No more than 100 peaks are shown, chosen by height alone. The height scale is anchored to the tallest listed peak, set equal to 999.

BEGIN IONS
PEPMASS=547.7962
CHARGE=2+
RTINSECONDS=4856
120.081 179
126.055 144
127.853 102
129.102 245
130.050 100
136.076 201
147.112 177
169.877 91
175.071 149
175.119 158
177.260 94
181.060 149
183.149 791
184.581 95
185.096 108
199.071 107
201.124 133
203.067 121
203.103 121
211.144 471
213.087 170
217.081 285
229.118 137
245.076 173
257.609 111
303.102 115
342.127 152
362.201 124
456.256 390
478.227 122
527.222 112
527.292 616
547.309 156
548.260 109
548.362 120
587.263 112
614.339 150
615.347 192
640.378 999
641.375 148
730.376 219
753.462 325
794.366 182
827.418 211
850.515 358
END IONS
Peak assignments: 203.103 [y2+]; 217.081 [a2+]; 245.076 [b2+]; 342.127 [b3+]; 456.256 [y4+]; 527.292 [y5+]; 640.378 [y6+]; 641.375 [y6+ isotope]; 753.462 [y7+]; 850.515 [y8+]
Putative peptide: DEPLLAPRPS
Estimated confidence: confident, 99%
Alternative assignments: none in contention
Theoretical neutral mass: 1093.5768 Da
Intensity explained: 37%
Bonds covered: 6 of 9
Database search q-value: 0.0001
Cleavage: one end was not made by the enzyme

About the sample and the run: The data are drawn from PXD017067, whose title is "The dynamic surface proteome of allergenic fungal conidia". Experimental condition: strain: CEA10; material: resting conidia. Enzyme: trypsin. Data were collected on Q Exactive.